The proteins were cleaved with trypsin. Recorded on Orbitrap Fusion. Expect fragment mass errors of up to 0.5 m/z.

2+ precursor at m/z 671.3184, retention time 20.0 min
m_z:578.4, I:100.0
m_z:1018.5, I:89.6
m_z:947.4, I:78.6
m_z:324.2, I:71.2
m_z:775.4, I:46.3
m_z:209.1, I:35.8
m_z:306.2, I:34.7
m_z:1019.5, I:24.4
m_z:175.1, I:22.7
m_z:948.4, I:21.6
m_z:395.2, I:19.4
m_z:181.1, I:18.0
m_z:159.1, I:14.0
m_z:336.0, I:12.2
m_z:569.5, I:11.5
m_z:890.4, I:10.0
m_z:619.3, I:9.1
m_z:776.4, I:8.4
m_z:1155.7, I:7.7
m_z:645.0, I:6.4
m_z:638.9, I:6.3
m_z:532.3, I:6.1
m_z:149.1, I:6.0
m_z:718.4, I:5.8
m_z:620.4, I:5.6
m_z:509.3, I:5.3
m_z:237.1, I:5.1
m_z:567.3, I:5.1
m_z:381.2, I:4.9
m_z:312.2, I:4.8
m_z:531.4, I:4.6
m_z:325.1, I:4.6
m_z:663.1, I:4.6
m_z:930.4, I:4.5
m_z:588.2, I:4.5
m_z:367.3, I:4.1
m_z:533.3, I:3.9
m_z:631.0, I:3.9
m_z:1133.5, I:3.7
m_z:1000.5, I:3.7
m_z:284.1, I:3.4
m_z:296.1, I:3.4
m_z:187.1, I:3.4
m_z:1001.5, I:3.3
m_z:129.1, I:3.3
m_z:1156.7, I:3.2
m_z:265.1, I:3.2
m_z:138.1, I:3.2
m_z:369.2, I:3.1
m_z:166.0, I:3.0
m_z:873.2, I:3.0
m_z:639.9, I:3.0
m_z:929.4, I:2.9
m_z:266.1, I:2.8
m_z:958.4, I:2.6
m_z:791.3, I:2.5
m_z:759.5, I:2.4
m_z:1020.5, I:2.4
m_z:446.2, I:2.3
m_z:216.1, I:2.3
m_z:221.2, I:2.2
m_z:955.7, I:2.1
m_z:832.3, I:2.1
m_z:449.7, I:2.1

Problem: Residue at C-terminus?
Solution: R (arginine).

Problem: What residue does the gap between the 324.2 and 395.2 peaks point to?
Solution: Spacing 71.0 -> alanine (A), residue mass 71.0.

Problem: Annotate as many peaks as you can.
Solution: y_1 175.1 | y_2 312.2 | y_3 369.2 | y_4 532.3 | y_5 619.3 | y_6 718.4 | y_7 775.4 | y_8 890.4 | y_9 947.4 | y_10 1018.5 | y_11 1155.7 | y_11++ 578.4 | b_2 187.1 | b_3 324.2 | b_4 395.2 | b_6 567.3 | y_9-H2O 929.4 | y_9-NH3 930.4 | y_10-H2O 1000.5 | y_11-H2O++ 569.5 | b_3-H2O 306.2 | a_2 159.1 | a_3 296.1 | y_7 isotope 776.4 | y_9 isotope 948.4 | y_10 isotope 1019.5 | y_11 isotope 1156.7

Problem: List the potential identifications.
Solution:
1. SVHAGDGVSYGHR	confident, 99%

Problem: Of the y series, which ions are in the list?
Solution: y1, y2, y3, y4, y5, y6, y7, y8, y9, y10 and y11.